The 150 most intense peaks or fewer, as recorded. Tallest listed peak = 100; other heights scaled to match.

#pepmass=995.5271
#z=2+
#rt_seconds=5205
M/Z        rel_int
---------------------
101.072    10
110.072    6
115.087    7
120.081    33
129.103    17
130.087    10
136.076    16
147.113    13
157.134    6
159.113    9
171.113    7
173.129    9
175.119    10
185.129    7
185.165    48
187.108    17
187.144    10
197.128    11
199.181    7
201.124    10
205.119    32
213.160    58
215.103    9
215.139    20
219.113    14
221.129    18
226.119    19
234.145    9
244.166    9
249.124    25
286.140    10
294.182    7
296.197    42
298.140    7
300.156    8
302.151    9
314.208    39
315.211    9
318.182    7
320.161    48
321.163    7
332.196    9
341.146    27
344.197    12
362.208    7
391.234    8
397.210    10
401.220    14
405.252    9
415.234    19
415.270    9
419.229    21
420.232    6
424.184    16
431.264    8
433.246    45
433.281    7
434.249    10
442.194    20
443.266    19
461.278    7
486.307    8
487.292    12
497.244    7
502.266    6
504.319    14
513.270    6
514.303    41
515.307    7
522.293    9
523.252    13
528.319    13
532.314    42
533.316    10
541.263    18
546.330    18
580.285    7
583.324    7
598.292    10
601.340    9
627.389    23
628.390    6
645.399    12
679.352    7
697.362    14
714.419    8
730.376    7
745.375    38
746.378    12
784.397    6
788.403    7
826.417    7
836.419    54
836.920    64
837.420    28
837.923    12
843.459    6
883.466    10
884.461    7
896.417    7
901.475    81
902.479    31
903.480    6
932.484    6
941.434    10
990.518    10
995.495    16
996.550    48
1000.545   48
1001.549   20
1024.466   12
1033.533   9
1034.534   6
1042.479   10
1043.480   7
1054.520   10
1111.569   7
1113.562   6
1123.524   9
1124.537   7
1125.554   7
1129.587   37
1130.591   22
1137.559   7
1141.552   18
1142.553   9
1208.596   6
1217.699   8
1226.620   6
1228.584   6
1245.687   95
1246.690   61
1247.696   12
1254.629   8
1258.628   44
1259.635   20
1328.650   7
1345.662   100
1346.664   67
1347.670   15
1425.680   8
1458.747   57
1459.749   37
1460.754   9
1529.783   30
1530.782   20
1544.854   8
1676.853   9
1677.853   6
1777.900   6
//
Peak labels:
  205.119 y2 +SV
  745.375 y7
  901.475 y8 +R
  1000.545 y9 +V
  1129.587 y10 +E
  1258.628 y11 +E
  1345.662 y12 +S
  1458.747 y13 +L
  1529.783 y14 +A
  1676.853 y15 +F
  1777.900 y16 +T
  213.160 b2 +VL
  314.208 b3 +T
  461.278 b4 +F
  532.314 b5 +A
  645.399 b6 +L
  990.518 b9 +SEE
  1245.687 b11 +VR
  187.108 y2-H2O
  883.466 y8-H2O
  1111.569 y10-H2O
  296.197 b3-H2O
  443.266 b4-H2O
  514.303 b5-H2O
  627.389 b6-H2O
  714.419 b7-H2O
  843.459 b8-H2O
  185.165 a2
  433.281 a4
  504.319 a5
  1217.699 a11
  157.134 AL-CO internal
  173.129 LS-CO internal
  185.129 AL internal
  187.144 LT-CO internal
  197.128 LT-H2O internal
  201.124 LS internal
  215.139 LT internal
  219.113 FA internal
  221.129 TF-CO internal
  226.119 PQ internal
  249.124 TF internal
  302.151 TFA-H2O internal
  320.161 TFA internal
  332.196 FAL internal
  341.146 PQD internal
  344.197 LTF-H2O internal
  362.208 LTF internal
  419.229 FALS internal
  433.246 LTFA internal
  442.194 PQDT internal
  497.244 RPQD internal
  541.263 PQDTV internal
  101.072 immonium Q
  120.081 immonium F
  315.211 b3 13C
  321.163 TFA internal 13C
  420.232 FALS internal 13C
  434.249 LTFA internal 13C
  515.307 b5-H2O 13C
  533.316 b5 13C
  628.390 b6-H2O 13C
  746.378 y7 13C
  884.461 y8-H2O 13C
  902.479 y8 13C
  903.480 y8 13C2
  1001.549 y9 13C
  1130.591 y10 13C
  1246.690 b11 13C
  1247.696 b11 13C2
  1259.635 y11 13C
  1346.664 y12 13C
  1347.670 y12 13C2
  1459.749 y13 13C
  1460.754 y13 13C2
  1530.782 y14 13C
  1677.853 y15 13C
Best hit: VLTFALSEEVRPQDTVSV
Match confidence: near certain, 99%
Molecular formula: C88H144N22O30; Share of listed intensity explained: 68%; Cleavages seen: 11 of 17; Source protein: Puromycin-sensitive aminopeptidase (NPEPPS, P55786); Species: Homo sapiens; Measured neutral mass: 1989.040 Da; Residues the ladder does not order: V1-L2, P12-V16, S17-V18

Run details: The sample material stems from Homo sapiens. Sample details: material: saliva; clinical group: healthy; fraction: 2. The data were collected using HCD fragmentation.